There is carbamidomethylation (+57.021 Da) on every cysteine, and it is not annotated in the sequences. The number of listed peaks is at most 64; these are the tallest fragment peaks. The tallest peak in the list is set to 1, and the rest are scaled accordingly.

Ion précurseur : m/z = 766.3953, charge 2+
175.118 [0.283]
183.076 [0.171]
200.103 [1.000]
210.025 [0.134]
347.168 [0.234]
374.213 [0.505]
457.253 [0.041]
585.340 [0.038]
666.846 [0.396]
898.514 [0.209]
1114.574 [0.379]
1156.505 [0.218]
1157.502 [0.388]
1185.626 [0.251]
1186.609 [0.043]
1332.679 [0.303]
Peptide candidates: {"AQFASEAELKANPR": "99%"}
Molecular formula: C66H106N20O22
Calculated monoisotopic mass: 1530.7791 Da
Precursor mass error: -2.0 ppm
Intensity explained: 72%
Observed mass: 1530.776 Da
Peak assignments:
y1 +R 175.118
y4 +ANP 457.253
y5 +K 585.340
y8 +AEL 898.514
y10 +SE 1114.574
y11 +A 1185.626
y12 +F 1332.679
y12++ 666.846
b2 +AQ 200.103
b3 +F 347.168
b2-NH3 183.076

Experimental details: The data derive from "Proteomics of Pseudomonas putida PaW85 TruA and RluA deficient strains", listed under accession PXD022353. The sample was obtained from Pseudomonas putida KT2440. Conditions of this sample: strain: PaW85 (KT2440 isogenic); material: whole cells; genotype: wild type; medium: M9 glucose + casamino acids; time: mid-log phase. The digestion used trypsin. Data were collected on LTQ Orbitrap XL.